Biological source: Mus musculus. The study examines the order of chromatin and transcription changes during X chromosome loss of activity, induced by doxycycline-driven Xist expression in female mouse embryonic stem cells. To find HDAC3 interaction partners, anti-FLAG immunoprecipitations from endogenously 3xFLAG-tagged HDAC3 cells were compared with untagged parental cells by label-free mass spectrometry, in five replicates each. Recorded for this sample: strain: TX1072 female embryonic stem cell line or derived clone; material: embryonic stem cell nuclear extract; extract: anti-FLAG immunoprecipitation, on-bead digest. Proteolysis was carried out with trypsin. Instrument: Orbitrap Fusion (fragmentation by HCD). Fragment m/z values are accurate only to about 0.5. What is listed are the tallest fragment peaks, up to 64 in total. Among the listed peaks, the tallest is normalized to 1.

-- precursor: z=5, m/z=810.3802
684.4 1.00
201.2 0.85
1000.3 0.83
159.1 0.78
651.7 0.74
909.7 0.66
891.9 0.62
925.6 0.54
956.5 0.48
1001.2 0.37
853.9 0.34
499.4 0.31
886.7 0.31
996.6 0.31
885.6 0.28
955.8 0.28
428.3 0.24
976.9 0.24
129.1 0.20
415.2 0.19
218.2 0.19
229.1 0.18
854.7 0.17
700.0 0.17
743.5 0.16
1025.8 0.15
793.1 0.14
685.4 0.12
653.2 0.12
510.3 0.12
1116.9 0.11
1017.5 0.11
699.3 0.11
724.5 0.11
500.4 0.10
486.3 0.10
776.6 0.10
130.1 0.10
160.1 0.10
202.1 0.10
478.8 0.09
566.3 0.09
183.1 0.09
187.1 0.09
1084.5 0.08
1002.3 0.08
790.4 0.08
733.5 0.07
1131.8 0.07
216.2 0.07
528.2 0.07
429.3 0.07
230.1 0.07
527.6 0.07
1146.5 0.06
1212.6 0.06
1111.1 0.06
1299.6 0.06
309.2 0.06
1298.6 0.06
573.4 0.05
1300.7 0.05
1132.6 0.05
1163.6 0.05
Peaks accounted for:
| m/z | ion |
|---|---|
| 129.1 | y1-H2O |
| 159.1 | immonium W |
| 201.2 | a2 |
| 218.2 | y2 |
| 229.1 | b2 |
| 415.2 | b3 |
| 428.3 | y4 |
| 429.3 | y4 M+1 |
| 486.3 | b4 |
| 499.4 | y5 |
| 500.4 | y5 M+1 |
| 573.4 | b5 |
| 651.7 | y19³⁺ or y20-H3PO4³⁺ |
| 684.4 | y20³⁺ or b6-NH3 |
| 743.5 | y7 |
| 853.9 | y25³⁺ |
| 925.6 | y27³⁺ |
| 976.9 | y19²⁺ |
| 996.6 | y10 |
| 1000.3 | b18²⁺ |
| 1017.5 | b9 |
| 1025.8 | y20²⁺ |
| 1163.6 | y11 |
| 1299.6 | y13-H3PO4 |
Call: DLWASKSDNEETLGRPAQPPNAGESPHS(+79.97)PGVEDAPIAK 75%; DLWASKSDNEETLGRPAQPPNAGES(+79.97)PHSPGVEDAPIAK 15%
The site of the modification is ambiguous.
Precursor neutral mass: 4046.865 Da